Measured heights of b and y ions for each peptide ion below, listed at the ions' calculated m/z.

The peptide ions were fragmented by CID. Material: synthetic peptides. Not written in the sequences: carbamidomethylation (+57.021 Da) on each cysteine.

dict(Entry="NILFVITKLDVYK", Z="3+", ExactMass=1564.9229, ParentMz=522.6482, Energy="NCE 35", mz=[205.126,228.134,310.176,319.181,341.218,383.229,409.245,465.295,488.287,490.295,524.271,539.829,579.350,587.355,613.363,637.356,669.905,700.439,710.416,765.451,801.487,866.498,929.582,979.582,1042.666,1078.651,1157.693], rel_int=[1,7,1,1,2,1,1,1,4,1,1,1,1,1,10,1,100,1,1,1,1,1,1,1,1,1,1], label=["y3++","b2","y2","y5++","b3","y6++","y3","b8++","b4","y8++","y4","y9++","b10++","b5","y10++","y5","y11++","b6","b12++","y6","b7","y7","b8","y8","b9","y9","b10"])

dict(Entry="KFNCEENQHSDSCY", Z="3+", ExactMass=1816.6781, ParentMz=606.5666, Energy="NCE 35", mz=[182.081,276.171,340.147,342.112,384.634,390.214,404.668,429.144,448.664,461.690,505.685,525.719,544.171,550.244,594.249,631.203,634.728,637.765,679.287,695.278,714.743,738.794,768.262,771.765,808.329,896.320,922.372,1010.363,1050.431,1139.406,1187.490,1274.522], rel_int=[44,1,1,20,1,1,2,8,1,1,4,6,1,1,4,2,1,3,2,29,1,100,3,1,4,1,1,2,1,1,1,1], label=["y1","b2","b5++","y2","y6++","b3","b6++","y3","y7++","b7++","y8++","b8++","y4","b4","b9++","y5","y10++","b10++","b5","b11++","y11++","b12++","y6","y12++","b6","y7","b7","y8","b8","y9","b9","b10"])

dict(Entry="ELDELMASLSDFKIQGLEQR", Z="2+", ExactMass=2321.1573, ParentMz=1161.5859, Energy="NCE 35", mz=[358.161,432.220,487.203,545.304,600.288,602.326,617.333,717.391,730.384,731.328,740.355,760.907,796.426,796.897,802.365,843.468,861.946,889.397,889.438,971.563,1002.481,1010.501,1074.530,1089.513,1118.632,1204.540,1233.659,1320.691,1351.609,1433.775,1479.704,1520.807,1591.844,1592.788,1720.846,1722.884,1777.868,1835.968,1890.952,1965.011], rel_int=[7,7,4,4,6,29,1,1,28,20,3,3,10,10,8,53,17,7,7,28,8,1,1,5,100,6,29,71,4,25,4,47,34,59,8,15,1,1,2,1], label=["b3","y3","b4","y4","b5","y5","y10++","y12++","y6","b6","b13++","y13++","y14++","b14++","b7","y7","y15++","b8","b16++","y8","b9","b18++","b19++","b10","y9","b11","y10","y11","b12","y12","b13","y13","y14","b14","b15","y15","b16","y16","b17","y17"])

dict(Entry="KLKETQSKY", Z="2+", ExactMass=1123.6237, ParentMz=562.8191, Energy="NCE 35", mz=[182.081,242.186,250.166,263.137,310.176,370.281,397.208,408.235,442.230,472.282,498.772,499.324,600.372,626.314,728.430,755.357,815.462,883.452,943.557,996.536], rel_int=[5,3,1,1,3,4,6,1,3,100,10,10,2,7,10,7,19,13,4,9], label=["y1","b2","b4++","y4++","y2","b3","y3","b7++","y7++","b8++","y8++","b4","b5","y5","b6","y6","b7","y7","b8","y8"])

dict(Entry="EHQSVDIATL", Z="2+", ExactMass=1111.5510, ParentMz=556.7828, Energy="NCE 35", mz=[233.150,267.109,304.187,395.167,405.193,417.271,440.712,482.199,491.235,532.298,581.268,631.366,696.295,718.398,809.379,846.457,880.416,981.464,983.516], rel_int=[31,2,13,2,3,4,16,77,100,10,11,1,9,1,34,1,57,9,1], label=["y2","b2","y3","b3","b7++","y4","b8++","b4","b9++","y5","b5","y6","b6","y7","b7","y8","b8","b9","y9"])

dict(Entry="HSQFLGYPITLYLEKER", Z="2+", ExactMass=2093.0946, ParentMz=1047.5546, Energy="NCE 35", mz=[304.162,353.157,432.257,500.225,522.269,526.293,561.299,613.309,629.335,631.361,670.331,674.383,710.867,712.893,797.946,833.394,837.446,930.447,935.509,950.531,960.499,979.025,1144.579,1164.662,1257.663,1261.715,1420.726,1424.778,1481.800,1533.810,1594.884,1662.853,1741.952,1790.948,1870.011,1919.990,1957.043], rel_int=[1,1,5,6,1,1,4,12,1,3,6,7,1,3,4,34,12,2,7,6,4,18,1,4,3,100,3,21,51,2,14,4,13,3,5,2,1], label=["y2","b3","y3","b4","b9++","y8++","y4","b5","b11++","y10++","b6","y5","b12++","y11++","y13++","b7","y6","b8","y15++","y7","b16++","y16++","b10","y9","b11","y10","b12","y11","y12","b13","y13","b14","y14","b15","y15","b16","y16"])

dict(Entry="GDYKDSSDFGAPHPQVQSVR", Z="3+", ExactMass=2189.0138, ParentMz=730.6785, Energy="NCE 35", mz=[245.143,274.187,290.124,336.119,358.706,361.219,377.156,407.233,434.670,464.214,489.278,508.204,524.288,572.233,579.241,588.318,588.346,620.759,661.852,666.273,689.289,716.405,719.365,737.815,753.305,762.881,801.845,806.397,813.458,851.379,863.911,868.332,915.408,927.958,950.517,958.924,1008.458,1009.490,1015.400,1047.569,1067.003,1072.422,1118.607,1143.459,1175.628,1240.512,1322.696,1377.571,1437.723,1524.755], rel_int=[1,1,4,7,2,5,31,21,1,60,4,1,25,1,11,15,15,1,66,5,16,4,15,1,2,17,1,40,60,2,100,16,3,9,5,1,2,3,2,16,1,2,1,10,1,1,1,2,1,1], label=["y4++","y2","b5++","b3","y6++","y3","b7++","y7++","b8++","b4","y4","b9++","y9++","b11++","b5","y11++","y5","b12++","y12++","b6","b13++","y6","y13++","b14++","b7","y14++","b15++","y15++","y7","b16++","y16++","b8","b17++","y17++","y8","b18++","b19++","y18++","b9","y9","y19++","b10","y10","b11","y11","b12","y12","b13","y13","y14"])

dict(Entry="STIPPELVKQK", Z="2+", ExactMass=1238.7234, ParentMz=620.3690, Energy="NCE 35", mz=[189.087,275.171,302.171,308.213,372.734,399.224,403.266,421.261,469.787,483.287,496.277,502.335,526.329,547.316,615.419,625.319,738.403,744.461,837.472,841.514,938.567,965.567,1051.651,1093.625,1152.699], rel_int=[1,1,1,1,1,1,2,4,100,2,1,1,11,1,1,1,1,1,1,6,36,1,1,1,1], label=["b2","y2","b3","y5++","y6++","b4","y3","y7++","y8++","b9++","b5","y4","y9++","b10++","y5","b6","b7","y6","b8","y7","y8","b9","y9","b10","y10"])

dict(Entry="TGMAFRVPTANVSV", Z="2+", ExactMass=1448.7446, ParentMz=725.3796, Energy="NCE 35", mz=[205.118,290.117,304.187,361.154,382.200,418.230,481.250,489.267,508.222,545.306,573.790,590.314,623.324,646.345,664.324,666.840,687.367,763.392,786.436,860.445,942.537,961.492,1032.530,1089.605,1146.572,1160.642,1245.641,1332.673], rel_int=[1,1,1,2,1,2,2,2,2,2,30,7,100,2,9,46,32,38,6,3,5,4,11,4,6,4,7,1], label=["y2","b3","y3","b4","b7++","y4","b9++","y5","b5","y10++","b11++","y6","b12++","y12++","b6","b13++","y7","b7","y8","b8","y9","b9","b10","y10","b11","y11","b12","b13"])

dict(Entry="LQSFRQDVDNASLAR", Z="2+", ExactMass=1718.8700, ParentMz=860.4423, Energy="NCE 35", mz=[242.150,246.156,329.182,359.240,423.227,438.222,446.272,476.250,487.756,517.309,545.270,602.291,622.821,631.352,632.352,637.810,681.326,696.355,737.868,739.871,746.379,760.410,773.386,803.900,845.448,875.437,960.474,974.505,1088.533,1089.532,1203.575,1244.634,1274.612,1361.644,1391.703,1474.729,1478.735,1545.766], rel_int=[1,1,1,1,1,1,3,1,1,4,1,1,2,96,24,2,1,4,1,6,10,3,1,5,48,48,10,6,11,100,4,1,4,3,1,3,1,9], label=["b2","y2","b3","y3","y8++","b7++","y4","b4","b8++","y5","b9++","b10++","y11++","y6","b5","b11++","b12++","y12++","b13++","y13++","y7","b6","b14++","y14++","y8","b7","y9","b8","y10","b9","b10","y11","b11","b12","y12","b13","y13","b14"])

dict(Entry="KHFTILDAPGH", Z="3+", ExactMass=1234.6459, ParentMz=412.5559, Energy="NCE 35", mz=[156.077,191.098,207.118,213.098,248.611,257.642,266.161,305.153,310.151,314.184,361.695,370.726,381.188,413.230,428.240,463.758,485.753,496.215,512.285,514.277,540.795,554.283,609.299,627.361,722.383,740.445,823.431,855.472,926.509,970.499], rel_int=[10,1,1,3,7,2,5,50,40,24,18,73,30,1,18,20,5,100,1,6,4,4,38,33,2,4,1,1,1,1], label=["y1","y4++","b3++","y2","y5++","b4++","b2","y6++","y3","b5++","y7++","b6++","y4","b3","b7++","b8++","y9++","y5","b9++","b4","b10++","y10++","y6","b5","y7","b6","y8","b7","b8","y9"])

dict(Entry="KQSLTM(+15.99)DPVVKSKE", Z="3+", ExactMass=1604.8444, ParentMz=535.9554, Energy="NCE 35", mz=[182.097,229.142,246.145,257.161,276.155,279.666,344.193,345.213,353.184,363.187,393.740,410.697,451.253,457.277,459.223,491.282,524.771,558.292,558.325,575.295,590.351,622.339,631.837,665.855,675.353,689.419,705.360,729.903,739.382,786.472,820.387,901.499,917.440,1016.508,1048.534,1115.577,1149.582,1243.672,1262.666,1330.703], rel_int=[1,1,1,1,1,1,4,1,1,4,100,2,3,2,2,8,8,3,3,4,22,1,3,5,13,7,1,18,20,14,38,2,1,2,1,2,1,1,1,1], label=["y3++","b4++","y4++","b2","y2","b5++","b3","y6++","b6++","y3","y7++","b7++","y8++","b4","b8++","y4","y9++","b10++","b5","y10++","y5","b11++","y11++","b12++","y12++","y6","b6","b13++","y13++","y7","b7","y8","b8","b9","y9","b10","y10","b11","y11","b12"])

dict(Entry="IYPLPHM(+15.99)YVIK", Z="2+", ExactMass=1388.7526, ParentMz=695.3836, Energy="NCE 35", mz=[260.197,277.155,335.186,359.265,361.205,374.207,403.715,452.241,487.292,508.784,516.255,522.329,557.310,565.789,584.344,622.331,638.842,669.364,721.403,806.423,868.439,903.476,1016.560,1031.502,1113.613,1130.570,1243.654,1276.676], rel_int=[1,4,1,1,1,2,1,13,2,1,1,1,100,1,1,1,5,1,1,1,1,19,1,1,13,1,1,1], label=["y2","b2","y5++","y3","b6++","b3","y6++","y7++","b4","y8++","b8++","y4","y9++","b9++","b5","b10++","y10++","y5","b6","y6","b7","y7","y8","b8","y9","b9","b10","y10"])